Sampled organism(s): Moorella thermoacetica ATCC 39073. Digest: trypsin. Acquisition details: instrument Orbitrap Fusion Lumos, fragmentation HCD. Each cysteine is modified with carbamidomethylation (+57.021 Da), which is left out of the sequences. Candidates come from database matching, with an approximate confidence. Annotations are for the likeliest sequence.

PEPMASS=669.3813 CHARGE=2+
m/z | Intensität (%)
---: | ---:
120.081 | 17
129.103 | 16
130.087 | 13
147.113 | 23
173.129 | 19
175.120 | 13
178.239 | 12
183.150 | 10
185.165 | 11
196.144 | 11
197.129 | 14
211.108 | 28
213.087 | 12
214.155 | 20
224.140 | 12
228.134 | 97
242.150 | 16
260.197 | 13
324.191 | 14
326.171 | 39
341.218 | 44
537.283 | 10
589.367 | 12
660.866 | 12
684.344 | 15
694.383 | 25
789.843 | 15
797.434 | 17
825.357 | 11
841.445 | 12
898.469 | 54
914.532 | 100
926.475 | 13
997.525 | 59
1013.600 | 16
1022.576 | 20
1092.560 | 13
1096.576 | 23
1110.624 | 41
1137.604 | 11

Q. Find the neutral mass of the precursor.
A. 1336.748 Da, calculated as (m/z − 1.00728) × 2.

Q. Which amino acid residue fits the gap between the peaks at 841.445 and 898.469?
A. A gap of 57.024 fits glycine (G), residue mass 57.021.

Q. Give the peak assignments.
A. imm(F) at 120.081, y1-H2O at 129.103, y1-NH3 at 130.087, y1 at 147.113, b2-NH3 at 211.108, int. QL-CO at 214.155, b2 at 228.134, int. QL at 242.150, y2 at 260.197, b3-NH3 at 324.191, b3 at 341.218, p-NH3 2+ at 660.866, y6 at 694.383, y7 at 841.445, y8 at 898.469, y10 at 1110.624

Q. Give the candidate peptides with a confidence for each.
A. VQLVGFGTFEIK
Confidence: 0.90

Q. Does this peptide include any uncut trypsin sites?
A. No missed sites.

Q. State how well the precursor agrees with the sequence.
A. Theoretical m/z = 669.3768, thus error = +6.7 ppm.

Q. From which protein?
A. Bacterial nucleoid protein Hbs (Moth_0085, Q2RMB5), residues 42 to 53 (not unique: other genes encoding it, 1).